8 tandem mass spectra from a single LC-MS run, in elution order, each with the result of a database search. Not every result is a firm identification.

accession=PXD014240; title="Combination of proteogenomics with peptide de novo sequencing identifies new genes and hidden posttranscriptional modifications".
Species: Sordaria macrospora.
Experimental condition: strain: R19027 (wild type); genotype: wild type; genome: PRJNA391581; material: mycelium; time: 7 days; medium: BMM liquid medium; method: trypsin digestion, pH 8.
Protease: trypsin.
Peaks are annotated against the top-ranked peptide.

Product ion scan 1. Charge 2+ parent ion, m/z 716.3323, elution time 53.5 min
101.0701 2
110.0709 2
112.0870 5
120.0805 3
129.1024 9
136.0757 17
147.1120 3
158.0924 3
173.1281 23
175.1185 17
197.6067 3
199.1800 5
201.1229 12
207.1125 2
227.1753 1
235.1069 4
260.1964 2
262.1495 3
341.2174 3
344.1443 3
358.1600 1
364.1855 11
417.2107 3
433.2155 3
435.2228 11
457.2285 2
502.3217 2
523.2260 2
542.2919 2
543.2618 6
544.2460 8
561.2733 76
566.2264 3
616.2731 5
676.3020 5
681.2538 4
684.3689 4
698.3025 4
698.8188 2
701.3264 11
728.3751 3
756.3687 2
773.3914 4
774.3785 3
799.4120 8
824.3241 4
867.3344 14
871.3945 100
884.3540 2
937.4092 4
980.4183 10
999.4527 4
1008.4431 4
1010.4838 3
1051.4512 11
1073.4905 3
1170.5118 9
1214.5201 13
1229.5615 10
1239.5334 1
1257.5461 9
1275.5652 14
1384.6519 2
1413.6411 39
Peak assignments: no ion series assigned
Rank 1: no reliable match
Neutral mass: 1430.650 Da

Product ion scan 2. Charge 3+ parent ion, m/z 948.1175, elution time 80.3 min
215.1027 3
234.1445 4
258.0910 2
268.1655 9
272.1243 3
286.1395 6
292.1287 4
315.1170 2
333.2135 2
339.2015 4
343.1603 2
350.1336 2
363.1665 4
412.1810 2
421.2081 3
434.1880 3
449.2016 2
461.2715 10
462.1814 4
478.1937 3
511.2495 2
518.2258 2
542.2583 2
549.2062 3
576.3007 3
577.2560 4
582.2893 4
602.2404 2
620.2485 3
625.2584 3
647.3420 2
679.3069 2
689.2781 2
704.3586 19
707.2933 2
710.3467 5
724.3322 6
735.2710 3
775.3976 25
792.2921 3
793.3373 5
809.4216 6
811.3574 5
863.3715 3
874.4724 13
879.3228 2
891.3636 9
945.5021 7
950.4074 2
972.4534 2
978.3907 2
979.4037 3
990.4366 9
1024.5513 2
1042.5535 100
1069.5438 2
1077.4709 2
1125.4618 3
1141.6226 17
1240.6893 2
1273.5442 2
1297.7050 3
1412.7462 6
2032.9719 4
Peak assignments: {"215.1027": "b2", "234.1445": "y2", "258.0910": "internal PC[+57.0215]", "268.1655": "internal VPA", "272.1243": "internal N[+0.9840]GV", "286.1395": "b3", "292.1287": "internal YQ", "333.2135": "y3", "339.2015": "internal PAVA", "343.1603": "internal AN[+0.9840]GV", "350.1336": "internal DAY", "363.1665": "internal AYQ", "421.2081": "a4", "449.2016": "b4", "461.2715": "y5", "462.1814": "internal PC[+57.0215]GF", "478.1937": "internal DAYQ", "576.3007": "y6", "577.2560": "b5", "620.2485": "internal PC[+57.0215]GFSA", "647.3420": "y7", "704.3586": "y8", "707.2933": "b6-NH3", "724.3322": "b6", "775.3976": "y9", "811.3574": "b7", "874.4724": "y10", "945.5021": "y11", "1024.5513": "y12-H2O", "1042.5535": "y12", "1125.4618": "b10", "1141.6226": "y13", "1240.6893": "y14", "1297.7050": "y15", "1412.7462": "y16"}
Rank 1: VDAYQFSPC[+57.0215]GFSAN[+0.9840]GVVPAVAGADGAVSK
Chance of being right: 90%
Not ruled out: none in contention
Bond coverage: 21 of 28; Species: Sordaria macrospora; Neutral mass: 2841.331 Da; Order not shown by the fragments: V1-D2, P8-G10, F11-A13, G25-A26, S28-K29

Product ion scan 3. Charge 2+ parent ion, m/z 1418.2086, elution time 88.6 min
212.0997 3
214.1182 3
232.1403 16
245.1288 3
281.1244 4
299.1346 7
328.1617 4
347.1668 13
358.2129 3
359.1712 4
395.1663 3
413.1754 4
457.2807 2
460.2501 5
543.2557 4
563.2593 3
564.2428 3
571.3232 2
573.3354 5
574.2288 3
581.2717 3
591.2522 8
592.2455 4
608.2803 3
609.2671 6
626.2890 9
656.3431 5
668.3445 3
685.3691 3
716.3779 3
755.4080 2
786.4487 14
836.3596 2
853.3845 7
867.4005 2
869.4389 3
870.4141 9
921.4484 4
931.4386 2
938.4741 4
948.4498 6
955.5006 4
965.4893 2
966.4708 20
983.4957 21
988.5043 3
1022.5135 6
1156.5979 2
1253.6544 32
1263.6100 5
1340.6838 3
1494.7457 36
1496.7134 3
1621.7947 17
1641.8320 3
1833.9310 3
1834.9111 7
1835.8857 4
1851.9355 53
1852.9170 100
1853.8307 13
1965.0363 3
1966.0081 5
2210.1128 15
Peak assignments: {"214.1182": "b2", "232.1403": "y2", "245.1288": "internal PF", "281.1244": "internal NPS-H2O", "299.1346": "internal NPS", "328.1617": "b3", "347.1668": "y3", "358.2129": "internal PFI", "359.1712": "internal NPF", "413.1754": "internal NNPS", "460.2501": "y4", "543.2557": "internal PSNPF", "573.3354": "y5", "608.2803": "b6-H2O", "609.2671": "b6-NH3", "626.2890": "b6", "656.3431": "internal PSNPFI", "716.3779": "internal PFIPNF", "786.4487": "y7", "853.3845": "b8-NH3", "869.4389": "y17-H2O^2", "870.4141": "b8", "955.5006": "a9", "965.4893": "b9-H2O", "966.4708": "b9-NH3", "983.4957": "b9", "988.5043": "y9", "1156.5979": "y11", "1253.6544": "y12", "1340.6838": "y13", "1494.7457": "y15", "1641.8320": "y16", "1834.9111": "y18-H2O", "1835.8857": "y18-NH3", "1852.9170": "y18", "1966.0081": "y19", "2210.1128": "y21"}
Rank 1: VNNPSNPFIPNFPGSPPASDNVLLN[+0.9840]GR
Chance of being right: 99%
Not ruled out: none in contention
Bond coverage: 16 of 26; Species: Sordaria macrospora; Neutral mass: 2834.403 Da; Order not shown by the fragments: V1-N2, P4-N6, P7-F8, P10-N11, P13-G14, P17-A18, S19-D20, N21-V22, G26-R27

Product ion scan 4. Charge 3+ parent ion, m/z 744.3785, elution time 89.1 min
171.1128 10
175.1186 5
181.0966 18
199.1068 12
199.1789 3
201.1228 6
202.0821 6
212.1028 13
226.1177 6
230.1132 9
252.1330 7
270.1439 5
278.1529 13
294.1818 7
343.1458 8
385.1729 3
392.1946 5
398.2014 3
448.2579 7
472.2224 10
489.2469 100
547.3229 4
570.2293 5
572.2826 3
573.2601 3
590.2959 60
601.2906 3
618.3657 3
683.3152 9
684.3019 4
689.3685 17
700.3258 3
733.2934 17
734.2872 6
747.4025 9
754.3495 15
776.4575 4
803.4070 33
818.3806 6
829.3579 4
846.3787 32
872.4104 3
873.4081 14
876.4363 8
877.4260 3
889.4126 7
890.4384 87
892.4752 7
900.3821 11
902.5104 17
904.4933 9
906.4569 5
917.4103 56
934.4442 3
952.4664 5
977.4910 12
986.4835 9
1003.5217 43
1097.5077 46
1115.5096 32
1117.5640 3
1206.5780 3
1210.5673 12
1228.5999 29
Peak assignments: {"171.1128": "internal PT-CO", "181.0966": "internal PT-H2O", "199.1068": "internal PT", "201.1228": "internal IS", "202.0821": "internal SN", "212.1028": "internal PN", "252.1330": "internal APT-H2O", "270.1439": "internal APT", "278.1529": "y2", "343.1458": "internal PNM", "392.1946": "y3", "472.2224": "y4-NH3", "489.2469": "y4", "570.2293": "internal PN[+0.9840]GNW", "572.2826": "y5-H2O", "590.2959": "y5", "683.3152": "internal PN[+0.9840]GNWI", "689.3685": "y6", "733.2934": "b6", "803.4070": "y7", "818.3806": "a7", "829.3579": "b7-NH3", "846.3787": "b7", "873.4081": "y8-NH3", "889.4126": "a8", "890.4384": "y8", "900.3821": "b8-NH3", "917.4103": "b8", "977.4910": "y18-NH3^2", "1003.5217": "y9", "1097.5077": "b10-H2O", "1115.5096": "b10", "1228.5999": "b11"}
Rank 1: YPN[+0.9840]GNWIAPTIISNVTPNMK
Chance of being right: 75%
Not ruled out: YPNGN[+0.9840]WIAPTIISNVTPNMK 20%
These differ only in where the modification sits.
Species: Sordaria macrospora; Neutral mass: 2230.114 Da

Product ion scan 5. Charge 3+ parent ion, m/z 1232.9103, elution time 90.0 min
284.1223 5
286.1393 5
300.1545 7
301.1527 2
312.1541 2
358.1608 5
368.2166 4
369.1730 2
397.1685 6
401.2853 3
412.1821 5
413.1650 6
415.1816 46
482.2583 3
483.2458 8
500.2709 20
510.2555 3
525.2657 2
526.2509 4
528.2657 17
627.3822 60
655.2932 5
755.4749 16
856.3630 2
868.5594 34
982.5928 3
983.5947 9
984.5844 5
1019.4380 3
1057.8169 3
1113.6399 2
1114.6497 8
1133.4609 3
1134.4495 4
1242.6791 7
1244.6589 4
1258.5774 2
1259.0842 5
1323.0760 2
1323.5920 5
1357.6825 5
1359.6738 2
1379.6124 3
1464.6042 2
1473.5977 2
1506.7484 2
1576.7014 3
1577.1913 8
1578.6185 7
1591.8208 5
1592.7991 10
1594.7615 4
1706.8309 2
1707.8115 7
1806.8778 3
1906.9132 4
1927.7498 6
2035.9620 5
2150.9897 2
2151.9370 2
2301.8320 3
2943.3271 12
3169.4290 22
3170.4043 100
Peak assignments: {"284.1223": "internal PEG", "300.1545": "b3", "358.1608": "internal LED", "397.1685": "b4-H2O", "401.2853": "y3", "412.1821": "internal PEGQ", "415.1816": "b4", "500.2709": "a5", "510.2555": "b5-H2O", "525.2657": "internal PEGQI", "528.2657": "b5", "627.3822": "y5", "755.4749": "y6", "868.5594": "y7", "982.5928": "y8", "1113.6399": "y9", "1242.6791": "y10", "1258.5774": "y21^2", "1323.0760": "y22^2", "1576.7014": "y27-NH3^2", "1577.1913": "y27-NH3^2+i", "1591.8208": "y13", "1706.8309": "y14", "2035.9620": "y17", "2150.9897": "y18", "2943.3271": "y25", "3169.4290": "y27"}
Rank 1: GLEDIPEGQIESN[+0.9840]YDETVDSFDEMNLKPELLR
Chance of being right: 45%
Not ruled out: none in contention
Neutral mass: 3695.709 Da

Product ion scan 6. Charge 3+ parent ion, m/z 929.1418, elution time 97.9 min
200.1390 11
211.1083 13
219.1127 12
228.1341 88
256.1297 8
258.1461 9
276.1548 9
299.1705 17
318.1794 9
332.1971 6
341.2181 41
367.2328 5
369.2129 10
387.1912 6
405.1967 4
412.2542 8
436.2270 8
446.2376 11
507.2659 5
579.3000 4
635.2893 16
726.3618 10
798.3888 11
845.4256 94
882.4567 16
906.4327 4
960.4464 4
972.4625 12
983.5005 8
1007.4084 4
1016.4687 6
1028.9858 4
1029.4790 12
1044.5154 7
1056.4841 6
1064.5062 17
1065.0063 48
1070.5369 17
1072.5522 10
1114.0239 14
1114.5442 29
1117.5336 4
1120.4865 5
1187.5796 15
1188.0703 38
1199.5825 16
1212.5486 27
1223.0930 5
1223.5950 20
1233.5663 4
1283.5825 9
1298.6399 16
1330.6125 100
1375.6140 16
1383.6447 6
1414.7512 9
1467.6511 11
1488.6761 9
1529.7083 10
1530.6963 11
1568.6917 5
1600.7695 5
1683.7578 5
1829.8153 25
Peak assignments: {"200.1390": "a2", "211.1083": "b2-NH3", "219.1127": "internal AF", "228.1341": "b2", "258.1461": "y2-H2O", "276.1548": "y2", "299.1705": "internal NLA", "318.1794": "internal AFV", "332.1971": "internal LAF", "341.2181": "b3", "387.1912": "y3-H2O", "405.1967": "y3", "412.2542": "b4", "446.2376": "internal NLAF", "635.2893": "y5", "845.4256": "y7", "960.4464": "y8", "1028.9858": "y17^2", "1064.5062": "y18^2", "1114.0239": "y19^2", "1187.5796": "y20^2", "1223.0930": "y21^2", "1233.5663": "y10", "1330.6125": "y11", "1829.8153": "y15"}
Rank 1: LNLAFVANLFNTHPC[+57.0215]LDPITEEEK
Chance of being right: 90%
Not ruled out: none in contention
Bond coverage: 14 of 23; Species: Sordaria macrospora; Neutral mass: 2784.404 Da; Order not shown by the fragments: L1-N2, N8-L9, F10-H13, C15-L16, P18-I19, T20-E21, E23-K24

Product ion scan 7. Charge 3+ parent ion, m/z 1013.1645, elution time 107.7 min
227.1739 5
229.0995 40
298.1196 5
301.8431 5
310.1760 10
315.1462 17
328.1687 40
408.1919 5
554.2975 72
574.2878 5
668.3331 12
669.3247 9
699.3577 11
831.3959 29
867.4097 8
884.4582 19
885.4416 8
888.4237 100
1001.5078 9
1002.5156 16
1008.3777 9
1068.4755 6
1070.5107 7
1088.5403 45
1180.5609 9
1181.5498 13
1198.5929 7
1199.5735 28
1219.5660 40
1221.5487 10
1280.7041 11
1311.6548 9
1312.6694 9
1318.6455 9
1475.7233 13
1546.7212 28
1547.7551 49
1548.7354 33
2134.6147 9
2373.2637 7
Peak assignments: {"227.1739": "b2", "310.1760": "y2", "315.1462": "internal QW", "408.1919": "internal PFY", "554.2975": "y4", "668.3331": "y5", "699.3577": "b6", "831.3959": "y6", "867.4097": "b8-NH3", "884.4582": "b8", "888.4237": "y7", "1001.5078": "y8", "1002.5156": "y8+i", "1070.5107": "b9", "1088.5403": "y9", "1180.5609": "b10-H2O", "1181.5498": "b10-NH3", "1198.5929": "b10", "1219.5660": "y10", "1311.6548": "b11", "1312.6694": "b11+i", "1318.6455": "y11"}
Rank 1: LIDQQTGQWQIYPM[+15.9949]VMSIGYNPFYK isolated at M+1
Chance of being right: 95%
Not ruled out: none in contention
Bond coverage: 15 of 24; Species: Sordaria macrospora; Neutral mass: 3036.472 Da (M+1 peak); Order not shown by the fragments: D3-T6, G7-Q8, Y12-M14, P22-F23, Y24-K25

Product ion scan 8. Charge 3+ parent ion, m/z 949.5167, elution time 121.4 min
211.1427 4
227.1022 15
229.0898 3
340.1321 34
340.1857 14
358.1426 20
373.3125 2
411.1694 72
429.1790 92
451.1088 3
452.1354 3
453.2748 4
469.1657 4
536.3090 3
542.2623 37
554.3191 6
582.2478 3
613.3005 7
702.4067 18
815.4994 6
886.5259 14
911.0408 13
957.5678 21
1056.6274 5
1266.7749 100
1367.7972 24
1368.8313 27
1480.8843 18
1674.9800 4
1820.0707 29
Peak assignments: {"211.1427": "internal PL", "227.1022": "internal EP", "229.0898": "internal NN", "340.1321": "b3-H2O", "340.1857": "internal PEI", "358.1426": "b3", "411.1694": "b4-H2O", "429.1790": "b4", "542.2623": "b5", "554.3191": "internal PEILT", "613.3005": "b6", "702.4067": "y6", "815.4994": "y7", "886.5259": "y8", "957.5678": "y9", "1056.6274": "y10", "1266.7749": "y12", "1480.8843": "y14", "1820.0707": "y17"}
Rank 1: C[+39.9949]LTALANNGEPEILTPLVAAIGQEIKK
Chance of being right: 40%
Not ruled out: none in contention
Neutral mass: 2845.528 Da